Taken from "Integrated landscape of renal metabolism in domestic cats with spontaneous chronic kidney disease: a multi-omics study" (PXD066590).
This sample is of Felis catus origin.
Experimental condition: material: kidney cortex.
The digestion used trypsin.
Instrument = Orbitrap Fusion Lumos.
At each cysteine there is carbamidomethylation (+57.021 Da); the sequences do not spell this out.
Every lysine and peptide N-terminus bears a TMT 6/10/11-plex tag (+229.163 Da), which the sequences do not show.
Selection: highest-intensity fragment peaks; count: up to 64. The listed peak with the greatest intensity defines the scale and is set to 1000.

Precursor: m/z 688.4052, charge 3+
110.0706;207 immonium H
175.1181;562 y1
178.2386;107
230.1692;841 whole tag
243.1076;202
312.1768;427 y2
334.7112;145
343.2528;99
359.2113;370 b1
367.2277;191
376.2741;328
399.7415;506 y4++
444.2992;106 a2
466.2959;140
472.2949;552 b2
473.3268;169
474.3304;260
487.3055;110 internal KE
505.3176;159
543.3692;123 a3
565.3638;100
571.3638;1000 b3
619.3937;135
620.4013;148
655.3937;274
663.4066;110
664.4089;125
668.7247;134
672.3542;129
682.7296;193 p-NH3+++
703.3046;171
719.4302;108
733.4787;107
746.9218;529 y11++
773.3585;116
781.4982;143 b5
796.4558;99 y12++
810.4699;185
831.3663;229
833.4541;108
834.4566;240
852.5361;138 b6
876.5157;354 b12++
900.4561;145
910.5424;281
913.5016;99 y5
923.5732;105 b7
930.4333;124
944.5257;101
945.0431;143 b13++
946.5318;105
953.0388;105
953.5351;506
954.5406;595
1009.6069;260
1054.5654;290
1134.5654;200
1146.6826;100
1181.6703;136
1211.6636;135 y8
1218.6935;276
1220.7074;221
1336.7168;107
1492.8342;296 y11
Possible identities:
1. ELVPIAAQVDKEHR (prob. 99%)
Elemental formula: C86[13C]8H157N23[15N]2O26
Calculated mass: 2062.1941 Da
Bond coverage: 10 of 13
Source protein: short-chain acyl-CoA dehydrogenase (ACADS, A0ABI7YVR7)
Residues: 52-65
Observed mass: 2062.194 Da
Order not fixed by the main ion series: P4-I5, Q8-V9, K11-E12